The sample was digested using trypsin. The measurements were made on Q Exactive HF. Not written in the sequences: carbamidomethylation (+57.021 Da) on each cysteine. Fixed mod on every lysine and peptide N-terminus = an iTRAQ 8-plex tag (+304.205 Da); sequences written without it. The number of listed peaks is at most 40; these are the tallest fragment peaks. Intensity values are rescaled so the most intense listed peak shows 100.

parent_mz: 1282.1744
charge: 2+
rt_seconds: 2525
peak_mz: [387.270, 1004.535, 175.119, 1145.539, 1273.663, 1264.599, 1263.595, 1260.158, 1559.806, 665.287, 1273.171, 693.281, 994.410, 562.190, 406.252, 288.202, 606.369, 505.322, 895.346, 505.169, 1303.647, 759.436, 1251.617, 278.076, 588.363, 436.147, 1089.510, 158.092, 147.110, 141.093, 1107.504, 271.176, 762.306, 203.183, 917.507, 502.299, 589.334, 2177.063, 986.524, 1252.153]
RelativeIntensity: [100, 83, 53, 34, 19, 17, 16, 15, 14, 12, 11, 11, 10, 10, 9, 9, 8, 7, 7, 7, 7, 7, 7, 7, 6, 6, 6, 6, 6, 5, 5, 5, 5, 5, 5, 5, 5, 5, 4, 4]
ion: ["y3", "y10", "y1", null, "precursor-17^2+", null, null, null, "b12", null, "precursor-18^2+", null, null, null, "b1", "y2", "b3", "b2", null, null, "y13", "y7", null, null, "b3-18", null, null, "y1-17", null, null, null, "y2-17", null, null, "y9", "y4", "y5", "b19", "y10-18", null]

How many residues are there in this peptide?
Its length is 22 residues.

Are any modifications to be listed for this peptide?
The answer is no.

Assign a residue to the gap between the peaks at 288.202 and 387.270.
The spacing comes out at 99.068. That corresponds to valine (V), residue mass 99.068.

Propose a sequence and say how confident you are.
TVTPTGWGRPSDSASGISDVLR
Chance of being right: 0.99

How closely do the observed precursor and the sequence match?
The deviation from the calculated m/z of 1282.1745 is -0.1 ppm.

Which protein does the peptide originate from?
Chymotrypsin BI (Q00871), residues 163 to 184; number of other genes with the same peptide: 1.